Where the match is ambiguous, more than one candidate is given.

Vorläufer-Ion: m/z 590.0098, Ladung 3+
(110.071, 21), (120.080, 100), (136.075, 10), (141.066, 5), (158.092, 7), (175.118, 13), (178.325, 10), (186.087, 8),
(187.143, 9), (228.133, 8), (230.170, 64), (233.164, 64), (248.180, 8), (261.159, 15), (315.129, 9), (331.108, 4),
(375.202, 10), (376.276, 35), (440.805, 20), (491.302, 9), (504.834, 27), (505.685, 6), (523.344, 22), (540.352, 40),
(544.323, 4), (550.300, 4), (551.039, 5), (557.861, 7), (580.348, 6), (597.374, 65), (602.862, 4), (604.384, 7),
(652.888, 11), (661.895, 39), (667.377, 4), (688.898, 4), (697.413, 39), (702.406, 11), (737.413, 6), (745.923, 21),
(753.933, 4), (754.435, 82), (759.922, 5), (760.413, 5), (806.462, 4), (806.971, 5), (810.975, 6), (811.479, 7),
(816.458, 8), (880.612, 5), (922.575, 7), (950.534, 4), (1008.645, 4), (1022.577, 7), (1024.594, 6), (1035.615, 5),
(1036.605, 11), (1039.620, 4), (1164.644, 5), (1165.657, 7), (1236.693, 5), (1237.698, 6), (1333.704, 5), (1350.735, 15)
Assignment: FLNAENAQK[TMT6plex]FK[TMT6plex] (0.99)
PTMs: a TMT 6/10/11-plex tag on K9 and a TMT 6/10/11-plex tag on K11; Molecular formula: C76[13C]8H132N18[15N]2O21; Monoisotopic mass: 1767.0085 Da; Bonds covered: 10 of 10; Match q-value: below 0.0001; Source protein: Ran-specific GTPase-activating protein (RANBP1, P43487); Protein's organism: Homo sapiens; Residues the ladder does not order: none
Ions assigned:
(110.071, 21) ?, (120.080, 100) imm. F, (136.075, 10) ?, (141.066, 5) ?, (158.092, 7) internal-NA-CO, (175.118, 13) ?, (178.325, 10) ?, (186.087, 8) internal-NA,
(187.143, 9) ?, (228.133, 8) internal-LN, (230.170, 64) whole tag, (233.164, 64) a2, (248.180, 8) ?, (261.159, 15) b2, (315.129, 9) internal-NAE, (331.108, 4) ?,
(375.202, 10) b3, (376.276, 35) y1, (440.805, 20) y3 2+, (491.302, 9) ?, (504.834, 27) y4 2+, (505.685, 6) ?, (523.344, 22) y2, (540.352, 40) y5 2+,
(544.323, 4) ?, (550.300, 4) ?, (551.039, 5) ?, (557.861, 7) ?, (580.348, 6) ?, (597.374, 65) y6 2+, (602.862, 4) ?, (604.384, 7) ?,
(652.888, 11) y7-H2O 2+, (661.895, 39) y7 2+, (667.377, 4) ?, (688.898, 4) y8-NH3 2+, (697.413, 39) y8 2+, (702.406, 11) ?, (737.413, 6) ?, (745.923, 21) y9-NH3 2+,
(753.933, 4) ?, (754.435, 82) y9 2+, (759.922, 5) ?, (760.413, 5) ?, (806.462, 4) ?, (806.971, 5) ?, (810.975, 6) y10 2+, (811.479, 7) y10 2+ 13C,
(816.458, 8) ?, (880.612, 5) ?, (922.575, 7) ?, (950.534, 4) ?, (1008.645, 4) ?, (1022.577, 7) ?, (1024.594, 6) ?, (1035.615, 5) ?,
(1036.605, 11) ?, (1039.620, 4) ?, (1164.644, 5) ?, (1165.657, 7) ?, (1236.693, 5) ?, (1237.698, 6) ?, (1333.704, 5) ?, (1350.735, 15) ?

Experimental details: Species sampled: Homo sapiens. Sample details: material: cultured cells. Peptides were produced with trypsin as the protease. Recorded with HCD fragmentation (instrument: Orbitrap Fusion Lumos).